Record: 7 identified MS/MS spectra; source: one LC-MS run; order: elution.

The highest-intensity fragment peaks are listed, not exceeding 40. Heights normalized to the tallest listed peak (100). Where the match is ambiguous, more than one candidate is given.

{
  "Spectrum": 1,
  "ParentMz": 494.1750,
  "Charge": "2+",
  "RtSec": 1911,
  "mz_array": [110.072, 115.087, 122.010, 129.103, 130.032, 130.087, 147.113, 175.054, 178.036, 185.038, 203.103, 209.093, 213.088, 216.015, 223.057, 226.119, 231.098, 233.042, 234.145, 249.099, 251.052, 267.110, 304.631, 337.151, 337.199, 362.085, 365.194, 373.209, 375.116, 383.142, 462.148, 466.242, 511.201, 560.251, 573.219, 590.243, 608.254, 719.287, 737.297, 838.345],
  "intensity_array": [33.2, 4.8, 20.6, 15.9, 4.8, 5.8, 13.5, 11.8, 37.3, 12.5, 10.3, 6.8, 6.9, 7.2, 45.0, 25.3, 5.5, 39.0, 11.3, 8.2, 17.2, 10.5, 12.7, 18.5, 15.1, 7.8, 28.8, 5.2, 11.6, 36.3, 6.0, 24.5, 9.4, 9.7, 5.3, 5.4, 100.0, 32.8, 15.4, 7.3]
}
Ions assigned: y1 +K (147.113), y2 +S (234.145), y3 +C[+45.9877] (383.142), y4 +Q (511.201), y5 +P (608.254), y5 2+ (304.631), y6 +E (737.297), y7 +T (838.345), b2 +C[+45.9877]T (251.052), y1-H2O (129.103), y1-NH3 (130.087), y5-H2O (590.243), y6-H2O (719.287), b2-H2O (233.042), b3-H2O (362.085), a1 (122.010), a2 (223.057), int(TE-CO) (203.103), int(TE-H2O) (213.088), int(PQ) (226.119), int(TE) (231.098), int(PQC[+45.9877]) (375.116), int(PQC[+45.9877]S) (462.148)
Top hit: C[+45.9877]TEPQC[+45.9877]SK, probable

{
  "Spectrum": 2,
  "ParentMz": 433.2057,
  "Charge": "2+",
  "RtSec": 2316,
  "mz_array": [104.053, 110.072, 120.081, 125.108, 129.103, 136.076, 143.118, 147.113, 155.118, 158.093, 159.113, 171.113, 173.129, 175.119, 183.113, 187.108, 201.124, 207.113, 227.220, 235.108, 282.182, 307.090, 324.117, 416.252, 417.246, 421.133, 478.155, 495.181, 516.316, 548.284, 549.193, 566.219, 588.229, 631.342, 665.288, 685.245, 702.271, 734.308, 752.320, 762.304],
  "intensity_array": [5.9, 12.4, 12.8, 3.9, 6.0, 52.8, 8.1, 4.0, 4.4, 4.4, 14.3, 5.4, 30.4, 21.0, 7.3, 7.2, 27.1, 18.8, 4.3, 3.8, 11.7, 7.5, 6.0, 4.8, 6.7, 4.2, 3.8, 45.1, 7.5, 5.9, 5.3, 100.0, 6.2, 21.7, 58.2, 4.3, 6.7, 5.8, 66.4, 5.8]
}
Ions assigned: y1 +R (175.119), y2 +C[+45.9877] (324.117), y4 +GN (495.181), y5 +A (566.219), y6 +V (665.288), y7 +S (752.320), b2 +LS (201.124), y1-NH3 (158.093), y2-NH3 (307.090), y3-NH3 (421.133), y4-NH3 (478.155), y5-NH3 (549.193), y7-H2O (734.308), b2-H2O (183.113), b3-H2O (282.182), a2 (173.129), int(VA-CO) (143.118), int(SV-CO) (159.113), int(VA) (171.113), int(SV) (187.108)
Top hit: LSVAGNC[+45.9877]R, probable

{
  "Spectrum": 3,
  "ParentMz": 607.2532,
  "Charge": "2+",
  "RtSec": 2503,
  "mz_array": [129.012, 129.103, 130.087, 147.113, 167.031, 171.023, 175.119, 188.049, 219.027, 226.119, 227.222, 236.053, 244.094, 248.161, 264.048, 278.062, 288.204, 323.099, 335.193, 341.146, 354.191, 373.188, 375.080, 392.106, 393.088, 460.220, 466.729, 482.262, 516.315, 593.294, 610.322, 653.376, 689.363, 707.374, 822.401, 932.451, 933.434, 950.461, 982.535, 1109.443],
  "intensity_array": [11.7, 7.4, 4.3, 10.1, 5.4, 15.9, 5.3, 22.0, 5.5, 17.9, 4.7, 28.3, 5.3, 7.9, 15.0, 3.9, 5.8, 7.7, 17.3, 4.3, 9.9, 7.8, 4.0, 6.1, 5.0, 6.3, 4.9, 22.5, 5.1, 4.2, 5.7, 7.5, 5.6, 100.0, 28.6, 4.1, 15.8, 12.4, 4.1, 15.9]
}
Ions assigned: y1 +K (147.113), y2 +T (248.161), y3 +S (335.193), y4 +F (482.262), y5 +Q (610.322), y6 +P (707.374), y6 2+ (354.191), y7 +D (822.401), y8 +Q (950.461), b2 +NC[+45.9877] (264.048), b3 +Q (392.106), y1-H2O (129.103), y1-NH3 (130.087), y5-NH3 (593.294), y6-H2O (689.363), y8-H2O (932.451), y8-NH3 (933.434), y8-H2O 2+ (466.729), b3-NH3 (375.080), a2 (236.053), int(PQ) (226.119), int(QD) (244.094), int(C[+45.9877]Q) (278.062), int(QDP) (341.146), int(PQF) (373.188), int(C[+45.9877]QD) (393.088), int(PQFS) (460.220)
Top hit: NC[+45.9877]QDPQFSTK, probable

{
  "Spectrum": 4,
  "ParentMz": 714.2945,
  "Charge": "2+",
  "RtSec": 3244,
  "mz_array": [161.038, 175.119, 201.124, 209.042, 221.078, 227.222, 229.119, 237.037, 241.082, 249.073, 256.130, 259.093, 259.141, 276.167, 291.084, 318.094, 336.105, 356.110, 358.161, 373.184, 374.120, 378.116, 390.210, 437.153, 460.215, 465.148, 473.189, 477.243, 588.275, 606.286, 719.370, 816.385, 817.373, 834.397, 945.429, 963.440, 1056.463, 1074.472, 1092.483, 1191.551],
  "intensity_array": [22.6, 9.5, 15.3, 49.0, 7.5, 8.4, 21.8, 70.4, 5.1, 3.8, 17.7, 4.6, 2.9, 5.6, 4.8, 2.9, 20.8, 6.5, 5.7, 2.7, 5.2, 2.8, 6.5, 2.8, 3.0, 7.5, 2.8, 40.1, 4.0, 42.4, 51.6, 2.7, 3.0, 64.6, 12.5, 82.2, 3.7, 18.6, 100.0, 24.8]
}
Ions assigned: y1 +R (175.119), y2 +T (276.167), y3 +N (390.210), y4 +S (477.243), y5 +E (606.286), y6 +L (719.370), y7 +D (834.397), y8 +E (963.440), y9 +E (1092.483), y10 +V (1191.551), b2 +SC[+45.9877] (237.037), b3 +V (336.105), b4 +E (465.148), y2-NH3 (259.141), y3-NH3 (373.184), y4-NH3 (460.215), y5-H2O (588.275), y7-H2O (816.385), y7-NH3 (817.373), y8-H2O (945.429), y9-H2O (1074.472), b3-H2O (318.094), a2 (209.042), a4 (437.153), int(VE-CO) (201.124), int(C[+45.9877]V-CO) (221.078), int(VE) (229.119), int(EE-H2O) (241.082), int(C[+45.9877]V) (249.073), int(EE) (259.093), int(EED-H2O) (356.110), int(VEE) (358.161), int(EED) (374.120), int(C[+45.9877]VE) (378.116), int(VEED) (473.189)
Top hit: SC[+45.9877]VEEDLESNTR, probable

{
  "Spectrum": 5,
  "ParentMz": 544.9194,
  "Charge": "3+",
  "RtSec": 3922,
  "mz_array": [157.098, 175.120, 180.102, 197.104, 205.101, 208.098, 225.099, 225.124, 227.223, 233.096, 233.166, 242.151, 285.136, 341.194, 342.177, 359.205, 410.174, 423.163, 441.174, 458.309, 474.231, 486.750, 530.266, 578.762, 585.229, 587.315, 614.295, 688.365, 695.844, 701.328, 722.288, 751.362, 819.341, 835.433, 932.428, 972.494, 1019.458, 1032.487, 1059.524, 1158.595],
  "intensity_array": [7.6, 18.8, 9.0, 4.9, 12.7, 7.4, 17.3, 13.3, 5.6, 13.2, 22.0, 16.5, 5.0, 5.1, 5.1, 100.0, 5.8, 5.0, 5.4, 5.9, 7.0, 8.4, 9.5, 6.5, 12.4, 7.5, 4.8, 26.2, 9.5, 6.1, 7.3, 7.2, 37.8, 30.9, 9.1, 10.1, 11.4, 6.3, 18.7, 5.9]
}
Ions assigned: y1 +R (175.120), y4 +NC[+45.9877]F (585.229), y5 +H (722.288), y6 +P (819.341), y6 2+ (410.174), y7 +L (932.428), y8 +S (1019.458), y9 2+ +H (578.762), b5 (614.295), b6 +S (701.328), a2 (233.166), int(TDHS) (441.174)
Top hit: FLTDHSLPHNC[+45.9877]FR, probable

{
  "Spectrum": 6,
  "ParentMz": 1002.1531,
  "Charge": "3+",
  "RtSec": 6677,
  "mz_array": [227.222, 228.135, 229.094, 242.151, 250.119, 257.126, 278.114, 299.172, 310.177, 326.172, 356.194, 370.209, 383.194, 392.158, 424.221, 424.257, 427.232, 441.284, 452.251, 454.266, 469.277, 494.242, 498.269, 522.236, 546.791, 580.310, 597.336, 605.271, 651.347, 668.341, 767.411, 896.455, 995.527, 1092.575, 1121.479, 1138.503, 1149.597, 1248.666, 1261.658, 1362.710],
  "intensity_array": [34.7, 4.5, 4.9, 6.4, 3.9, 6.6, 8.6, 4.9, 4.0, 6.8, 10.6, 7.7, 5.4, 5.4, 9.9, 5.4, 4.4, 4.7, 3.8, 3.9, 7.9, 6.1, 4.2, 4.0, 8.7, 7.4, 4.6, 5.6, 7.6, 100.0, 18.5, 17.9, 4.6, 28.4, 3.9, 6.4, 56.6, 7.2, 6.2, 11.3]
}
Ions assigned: y2 +YK (310.177), y4 +GG (424.221), y6 +PF (668.341), y7 +V (767.411), y8 +E (896.455), y9 +V (995.527), y9 2+ (498.269), y10 +P (1092.575), y10 2+ (546.791), y11 +G (1149.597), y12 +V (1248.666), y13 +N (1362.710), b3 +VAA (242.151), b4 +N (356.194), b5 +L (469.277), b6 +Q (597.336), b11 (1138.503), b5-NH3 (452.251), b6-NH3 (580.310), b7-NH3 (651.347), b11-NH3 (1121.479), a5 (441.284), int(NL) (228.135), int(NN) (229.094), int(NY-CO) (250.119), int(AAN) (257.126), int(NY) (278.114), int(ANL) (299.172), int(PVE) (326.172), int(AANL) (370.209), int(GPVE) (383.194), int(NNY) (392.158), int(ANLQ) (427.232), int(PFGGY) (522.236)
Top hit: VAANLQAGTC[+45.9877]YINNYNVGPVEVPFGGYK, probable

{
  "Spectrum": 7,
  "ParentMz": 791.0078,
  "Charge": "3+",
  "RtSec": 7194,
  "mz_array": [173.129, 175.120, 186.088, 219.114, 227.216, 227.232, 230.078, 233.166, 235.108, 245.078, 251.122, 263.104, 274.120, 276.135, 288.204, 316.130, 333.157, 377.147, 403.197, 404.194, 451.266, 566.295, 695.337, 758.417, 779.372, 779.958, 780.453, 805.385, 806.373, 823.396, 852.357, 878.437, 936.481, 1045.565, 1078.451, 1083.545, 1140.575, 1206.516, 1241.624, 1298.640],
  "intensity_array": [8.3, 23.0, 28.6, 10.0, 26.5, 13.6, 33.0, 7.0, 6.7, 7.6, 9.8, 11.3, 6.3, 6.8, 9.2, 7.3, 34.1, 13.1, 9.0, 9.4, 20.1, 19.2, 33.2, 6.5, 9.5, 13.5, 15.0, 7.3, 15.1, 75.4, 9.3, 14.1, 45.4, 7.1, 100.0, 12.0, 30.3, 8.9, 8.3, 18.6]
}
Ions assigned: y1 +R (175.120), y2 +L (288.204), y3 +Y (451.266), y4 +D (566.295), y5 +E (695.337), y6 +Q (823.396), y7 +I (936.481), y8 +F (1083.545), y9 +G (1140.575), y10 +T (1241.624), y11 +G (1298.640), b2 +NA (186.088), b3 +F (333.157), b4 +A (404.194), y6-H2O (805.385), y6-NH3 (806.373), y6-H2O 2+ (403.197), b3-NH3 (316.130), int(AF) (219.114), int(FD-CO) (235.108), int(DE) (245.078), int(FD) (263.104)
Top hit: NAFAC[+45.9877]FDEEGTGFIQEDYLR, probable

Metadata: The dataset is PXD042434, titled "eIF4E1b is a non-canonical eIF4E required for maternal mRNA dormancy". Organism of origin: Danio rerio. The peptides come from proteins digested with trypsin. Precursors were fragmented using HCD.